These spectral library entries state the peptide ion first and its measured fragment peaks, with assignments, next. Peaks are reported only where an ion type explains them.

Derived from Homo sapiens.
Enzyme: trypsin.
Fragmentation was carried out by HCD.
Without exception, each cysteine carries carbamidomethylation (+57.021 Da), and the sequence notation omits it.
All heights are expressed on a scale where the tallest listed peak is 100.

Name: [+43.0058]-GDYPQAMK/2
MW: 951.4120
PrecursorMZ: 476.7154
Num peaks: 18
101.035 14 b1
104.053 7 immonium M
129.102 70 y1-18
130.086 11 y1-17
136.076 100 immonium Y
147.113 18 y1
216.061 10 b2
226.119 14 internal PQ
260.143 5 y2-18
278.153 4 y2
287.654 5 y5(2+)
297.156 19 internal PQA
349.190 14 y3
351.130 3 a3
428.196 5 internal PQAM
460.222 6 y4-17
574.302 55 y5
737.365 8 y6
ID confidence: almost certain, 99%